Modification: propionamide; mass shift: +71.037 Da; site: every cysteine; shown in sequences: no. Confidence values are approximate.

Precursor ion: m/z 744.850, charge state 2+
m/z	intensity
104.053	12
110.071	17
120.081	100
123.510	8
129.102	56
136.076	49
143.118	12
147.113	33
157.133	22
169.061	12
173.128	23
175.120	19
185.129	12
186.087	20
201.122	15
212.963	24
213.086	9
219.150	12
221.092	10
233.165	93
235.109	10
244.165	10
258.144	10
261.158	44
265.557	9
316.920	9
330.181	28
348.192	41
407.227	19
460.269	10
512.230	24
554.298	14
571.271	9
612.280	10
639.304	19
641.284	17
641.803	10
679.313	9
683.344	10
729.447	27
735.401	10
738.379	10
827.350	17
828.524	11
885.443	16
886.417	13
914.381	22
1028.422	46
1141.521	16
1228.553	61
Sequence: LFSINSWESYDK
Estimated probability: 0.99
Modifications: none
Chemical formula: C69H97N15O22
Explained intensity: 64%
Bonds covered: 8 of 11
Taxon: Bos taurus
Cleavage: one end was not made by the enzyme
Order taken from the database: L1-F2, S9-D11
What each peak is: 120.081 (imm. F) | 129.102 (y1-H2O+) | 136.076 (imm. Y) | 147.113 (y1+) | 173.128 (int. SI-CO) | 201.122 (int. SI) | 233.165 (a2+) | 235.109 (int. FS) | 261.158 (b2+) | 330.181 (b3-H2O+) | 348.192 (b3+) | 512.230 (y4+) | 571.271 (y9++) | 641.284 (y5+) | 679.313 (y11-H2O++) | 827.350 (y6+) | 914.381 (y7+) | 1028.422 (y8+) | 1141.521 (y9+) | 1228.553 (y10+)

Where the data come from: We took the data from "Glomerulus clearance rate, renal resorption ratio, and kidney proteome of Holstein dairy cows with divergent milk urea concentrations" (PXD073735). The sample derives from Bos taurus. Cleaved with trypsin. MS instrument: Q Exactive HF.